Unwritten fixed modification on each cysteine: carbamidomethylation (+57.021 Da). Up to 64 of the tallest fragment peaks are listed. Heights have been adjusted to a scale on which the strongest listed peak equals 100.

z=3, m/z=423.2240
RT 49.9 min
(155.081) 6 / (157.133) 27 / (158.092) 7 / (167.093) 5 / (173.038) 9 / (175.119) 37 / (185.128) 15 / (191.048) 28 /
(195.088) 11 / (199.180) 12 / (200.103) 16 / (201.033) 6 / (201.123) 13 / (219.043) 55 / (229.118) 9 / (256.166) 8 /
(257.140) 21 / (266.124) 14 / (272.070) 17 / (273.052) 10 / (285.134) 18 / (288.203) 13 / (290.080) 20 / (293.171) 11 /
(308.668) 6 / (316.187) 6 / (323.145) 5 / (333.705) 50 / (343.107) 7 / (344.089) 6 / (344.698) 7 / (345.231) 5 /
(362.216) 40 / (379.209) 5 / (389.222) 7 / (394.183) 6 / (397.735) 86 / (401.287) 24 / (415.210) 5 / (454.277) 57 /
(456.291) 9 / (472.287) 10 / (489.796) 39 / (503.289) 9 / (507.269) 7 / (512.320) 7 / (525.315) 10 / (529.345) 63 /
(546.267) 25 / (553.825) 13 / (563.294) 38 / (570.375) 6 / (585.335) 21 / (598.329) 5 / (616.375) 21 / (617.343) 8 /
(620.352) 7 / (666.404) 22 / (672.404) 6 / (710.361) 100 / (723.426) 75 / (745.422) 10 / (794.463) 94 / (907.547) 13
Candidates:
1. CGAALAGHQLIR at M+1, 0.90
Mods: only the fixed ones; Share of listed intensity explained: 58%; Backbone bonds with an ion: 11 of 11; Protein's organism: Homo sapiens; Neutral mass: 1266.650 Da (M+1 peak)
Interpreted peaks:
175.119  y1+
288.203  y2+
401.287  y3+
529.345  y4+
666.404  y5+
333.705  y5++
723.426  y6+
362.216  y6++
794.463  y7+
397.735  y7++
907.547  y8+
454.277  y8++
489.796  y9++
525.315  y10++
553.825  y11++
158.092  y1-NH3+
512.320  y4-NH3+
389.222  y7-NH3++
157.133  internal-AL-CO
167.093  internal-GH-CO
185.128  internal-AL
195.088  internal-GH
200.103  internal-GAA
256.166  internal-AAL
266.124  internal-HQ
323.145  internal-GHQ
379.209  internal-HQL
394.183  internal-AGHQ

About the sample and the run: The biological material was derived from Homo sapiens. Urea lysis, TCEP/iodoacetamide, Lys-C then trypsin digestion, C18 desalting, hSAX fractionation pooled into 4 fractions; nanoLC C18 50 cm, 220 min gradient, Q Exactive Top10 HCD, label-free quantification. Sample conditions: strain: NB4; material: cells; medium: RPMI-1640; method: label-free nanoLC-MS/MS, Q Exactive, Top10 HCD. Enzymatic digestion was performed using trypsin. Note that fragmentation was by HCD.